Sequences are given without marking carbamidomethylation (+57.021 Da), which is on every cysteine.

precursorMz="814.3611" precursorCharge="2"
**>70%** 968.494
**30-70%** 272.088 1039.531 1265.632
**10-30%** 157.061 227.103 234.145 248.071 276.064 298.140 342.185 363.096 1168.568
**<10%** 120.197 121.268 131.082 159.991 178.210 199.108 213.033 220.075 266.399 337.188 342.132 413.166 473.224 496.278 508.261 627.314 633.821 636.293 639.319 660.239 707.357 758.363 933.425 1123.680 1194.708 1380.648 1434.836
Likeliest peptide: SCDPEAPLMMYVSK - confident
Formula: C69H110N16O23S3; Share of listed intensity explained: 79%; Measured neutral mass: 1626.708 Da
Peak identities:
199.108: int(PE-CO)
220.075: a2+
227.103: int(PE)
234.145: y2+
248.071: b2+
276.064: int(CD)
298.140: int(PEA)
342.132: int(DPE)
342.185: int(PLM)
363.096: b3+
413.166: int(DPEA)
473.224: int(PLMM)
496.278: y4+
627.314: y5+
636.293: int(PLMMY)
639.319: int(PEAPLM)
660.239: b6+
758.363: y6+
968.494: y8+
1039.531: y9+
1168.568: y10+
1265.632: y11+
1380.648: y12+

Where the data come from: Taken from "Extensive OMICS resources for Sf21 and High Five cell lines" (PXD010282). Species listed for the study: Spodoptera frugiperda and Trichoplusia ni. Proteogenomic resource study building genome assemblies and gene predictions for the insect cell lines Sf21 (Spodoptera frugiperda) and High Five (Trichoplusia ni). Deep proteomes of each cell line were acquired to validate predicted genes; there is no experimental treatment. Recorded for this sample: strain: High Five; material: cells; extract: tryptic peptides, high pH reversed-phase prefractionated; method: MaxQuant Andromeda peak list, HCD FTMS. The digest was prepared with trypsin. Multiply charged fragments may be listed at their singly charged m/z, since the data were charge-deconvoluted.